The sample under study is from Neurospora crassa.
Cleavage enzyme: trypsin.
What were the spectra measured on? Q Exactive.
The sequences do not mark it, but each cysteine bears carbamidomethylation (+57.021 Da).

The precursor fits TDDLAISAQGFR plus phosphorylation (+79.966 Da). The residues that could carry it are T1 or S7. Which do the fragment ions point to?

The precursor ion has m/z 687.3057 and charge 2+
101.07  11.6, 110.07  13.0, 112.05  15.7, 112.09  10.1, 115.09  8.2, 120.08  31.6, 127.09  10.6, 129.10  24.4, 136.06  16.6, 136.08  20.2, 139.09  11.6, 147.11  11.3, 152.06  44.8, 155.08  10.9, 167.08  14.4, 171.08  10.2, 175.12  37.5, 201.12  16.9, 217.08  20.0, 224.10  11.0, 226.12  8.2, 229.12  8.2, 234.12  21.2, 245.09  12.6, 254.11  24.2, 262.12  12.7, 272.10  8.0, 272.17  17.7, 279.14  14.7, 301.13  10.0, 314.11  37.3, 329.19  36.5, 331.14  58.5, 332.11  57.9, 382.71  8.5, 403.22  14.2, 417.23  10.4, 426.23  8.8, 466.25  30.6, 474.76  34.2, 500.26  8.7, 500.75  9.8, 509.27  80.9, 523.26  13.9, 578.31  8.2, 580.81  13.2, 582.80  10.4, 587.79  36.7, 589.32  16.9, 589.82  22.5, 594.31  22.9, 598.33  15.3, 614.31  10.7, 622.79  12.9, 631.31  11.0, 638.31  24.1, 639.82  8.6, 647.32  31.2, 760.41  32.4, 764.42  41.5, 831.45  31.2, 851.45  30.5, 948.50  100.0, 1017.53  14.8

Result: site S7, TDDLAIS(ph)AQGFR. The signal assigned to b2 at 217.08 and b3 at 332.11 is compatible with S7 and not with T1.

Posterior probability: 99%
Fragment matches:
332.11 → b3
175.12 → y1
587.79 → y11-H3PO4^2+
760.41 → y7-H3PO4
120.08 → imm(F)
647.32 → y6-H3PO4
831.45 → y8-H3PO4
638.31 → parent-H3PO4^2+
217.08 → b2
101.07 → imm(Q)
112.09 → imm(R-NH3)
578.31 → y5